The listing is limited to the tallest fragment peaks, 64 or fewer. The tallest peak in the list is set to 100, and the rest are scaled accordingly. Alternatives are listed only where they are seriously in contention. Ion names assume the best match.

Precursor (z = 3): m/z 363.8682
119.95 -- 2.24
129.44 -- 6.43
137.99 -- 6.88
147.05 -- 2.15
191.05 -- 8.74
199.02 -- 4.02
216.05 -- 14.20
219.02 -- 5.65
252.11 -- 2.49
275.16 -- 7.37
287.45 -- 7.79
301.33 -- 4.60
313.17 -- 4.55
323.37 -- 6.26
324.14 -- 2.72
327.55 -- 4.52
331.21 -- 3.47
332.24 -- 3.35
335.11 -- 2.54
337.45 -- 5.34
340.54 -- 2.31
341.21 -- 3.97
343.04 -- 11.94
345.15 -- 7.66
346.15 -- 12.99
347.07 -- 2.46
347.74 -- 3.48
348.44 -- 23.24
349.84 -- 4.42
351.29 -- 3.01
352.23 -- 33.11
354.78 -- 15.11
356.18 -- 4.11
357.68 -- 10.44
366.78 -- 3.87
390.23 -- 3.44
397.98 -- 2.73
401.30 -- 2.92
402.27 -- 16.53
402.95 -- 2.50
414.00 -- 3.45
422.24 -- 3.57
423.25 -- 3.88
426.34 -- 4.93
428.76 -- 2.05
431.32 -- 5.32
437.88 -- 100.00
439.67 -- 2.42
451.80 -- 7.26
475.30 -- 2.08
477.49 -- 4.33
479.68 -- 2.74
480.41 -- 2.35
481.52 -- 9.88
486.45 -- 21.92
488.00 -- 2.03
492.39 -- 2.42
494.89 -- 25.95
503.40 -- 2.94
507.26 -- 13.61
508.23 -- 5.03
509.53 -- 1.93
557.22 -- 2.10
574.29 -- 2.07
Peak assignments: 147.05 [y1], 275.16 [y2], 574.29 [y4], 437.88 [y7^2+], 481.52 [y8^2+], 216.05 [b2], 402.27 [b4]
Assignment: QSVSNLE(cam)KK (0.20) or QSVSNLEK(cam)K (0.15)

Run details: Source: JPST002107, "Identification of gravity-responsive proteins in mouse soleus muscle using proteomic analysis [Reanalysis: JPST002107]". Species sampled: Mus musculus. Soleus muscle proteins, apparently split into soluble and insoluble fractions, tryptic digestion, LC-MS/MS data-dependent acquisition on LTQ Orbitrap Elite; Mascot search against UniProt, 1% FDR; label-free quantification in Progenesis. Protease for the digest: trypsin. Tandem mass spectra were obtained on LTQ Orbitrap Elite by means of CID fragmentation. MS2 resolution: low (0.5 m/z tolerance).